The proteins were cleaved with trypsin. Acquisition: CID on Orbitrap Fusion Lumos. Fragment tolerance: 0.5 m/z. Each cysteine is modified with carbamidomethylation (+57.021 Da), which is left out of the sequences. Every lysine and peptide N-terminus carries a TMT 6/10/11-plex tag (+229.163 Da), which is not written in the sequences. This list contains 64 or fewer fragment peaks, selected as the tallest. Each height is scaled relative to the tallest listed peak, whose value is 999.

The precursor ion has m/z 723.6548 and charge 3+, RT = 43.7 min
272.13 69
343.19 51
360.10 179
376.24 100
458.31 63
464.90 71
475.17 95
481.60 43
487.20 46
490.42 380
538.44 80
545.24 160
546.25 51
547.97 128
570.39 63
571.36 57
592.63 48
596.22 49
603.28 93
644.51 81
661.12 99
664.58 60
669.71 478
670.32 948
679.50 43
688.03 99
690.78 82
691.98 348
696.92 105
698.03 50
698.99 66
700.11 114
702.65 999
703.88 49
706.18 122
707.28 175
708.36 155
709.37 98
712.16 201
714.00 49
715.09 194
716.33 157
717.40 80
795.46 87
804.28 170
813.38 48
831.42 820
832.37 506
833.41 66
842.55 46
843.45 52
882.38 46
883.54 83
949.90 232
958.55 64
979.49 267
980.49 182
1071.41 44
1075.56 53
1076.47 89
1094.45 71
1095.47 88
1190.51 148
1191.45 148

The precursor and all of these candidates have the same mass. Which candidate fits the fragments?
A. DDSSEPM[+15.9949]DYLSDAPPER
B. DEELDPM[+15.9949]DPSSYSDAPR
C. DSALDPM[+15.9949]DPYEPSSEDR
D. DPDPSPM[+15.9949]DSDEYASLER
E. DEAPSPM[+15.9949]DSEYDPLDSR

Pick B, DEELDPM[+15.9949]DPSSYSDAPR. Matched b and y fragment ions: 1 for A, 17 for B, 2 for C, 2 for D and 3 for E.

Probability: 99%
Ion assignments: {"831.42": "b5", "832.37": "b5 isotope", "669.71": "y12++", "490.42": "y9++", "979.49": "y9", "980.49": "y9 isotope", "545.24": "y5", "708.36": "y6", "1190.51": "b8", "547.97": "y10++", "688.03": "b10++", "603.28": "b3", "1076.47": "y10-H2O", "795.46": "y7", "644.51": "b9++", "538.44": "b7++", "1094.45": "y10", "272.13": "y2", "458.31": "y4", "1075.56": "b7", "546.25": "y5 isotope", "343.19": "y3", "882.38": "y8"}